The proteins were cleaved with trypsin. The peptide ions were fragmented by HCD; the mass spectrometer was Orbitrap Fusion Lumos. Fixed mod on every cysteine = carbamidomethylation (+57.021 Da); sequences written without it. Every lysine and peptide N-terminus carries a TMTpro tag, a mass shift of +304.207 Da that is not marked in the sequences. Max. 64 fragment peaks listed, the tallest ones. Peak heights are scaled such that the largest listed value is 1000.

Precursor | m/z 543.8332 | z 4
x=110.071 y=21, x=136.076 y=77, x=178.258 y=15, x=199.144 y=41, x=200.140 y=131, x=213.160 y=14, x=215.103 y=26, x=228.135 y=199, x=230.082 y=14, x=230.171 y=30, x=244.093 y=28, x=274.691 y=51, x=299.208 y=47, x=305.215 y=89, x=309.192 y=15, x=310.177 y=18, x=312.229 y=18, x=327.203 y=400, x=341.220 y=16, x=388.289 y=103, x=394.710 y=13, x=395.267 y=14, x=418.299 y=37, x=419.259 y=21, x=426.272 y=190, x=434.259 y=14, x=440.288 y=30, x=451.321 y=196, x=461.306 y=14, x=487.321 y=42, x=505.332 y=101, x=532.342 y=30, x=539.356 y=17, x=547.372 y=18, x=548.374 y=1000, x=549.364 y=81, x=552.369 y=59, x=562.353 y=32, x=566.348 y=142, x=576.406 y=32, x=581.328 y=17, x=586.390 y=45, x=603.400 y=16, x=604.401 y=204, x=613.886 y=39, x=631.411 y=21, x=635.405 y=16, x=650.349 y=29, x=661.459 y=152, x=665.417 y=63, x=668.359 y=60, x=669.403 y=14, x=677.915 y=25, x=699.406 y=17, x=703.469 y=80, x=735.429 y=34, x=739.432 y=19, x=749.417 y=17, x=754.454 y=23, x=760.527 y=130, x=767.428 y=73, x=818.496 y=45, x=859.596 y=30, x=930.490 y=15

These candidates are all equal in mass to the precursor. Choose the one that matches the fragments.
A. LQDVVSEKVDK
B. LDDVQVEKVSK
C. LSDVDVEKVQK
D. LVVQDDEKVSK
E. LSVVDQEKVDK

Pick E, LSVVDQEKVDK. b and y ions matched in the spectrum: 7 for A, 2 for B, 3 for C, 2 for D and 13 for E.

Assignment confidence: 99%
Fragment assignments:
604.401 → b(3)
451.321 → y(1)
566.348 → y(2)
505.332 → b(2)
305.215 → cleaved tag
549.364 → y(4)++
703.469 → b(4)
665.417 → y(3)
586.390 → b(3)-H2O
818.496 → b(5)
487.321 → b(2)-H2O
613.886 → y(5)++
418.299 → b(1)
735.429 → y(7)++
576.406 → a(3)
677.915 → y(6)++
754.454 → b(8)++
669.403 → y(6)-NH3++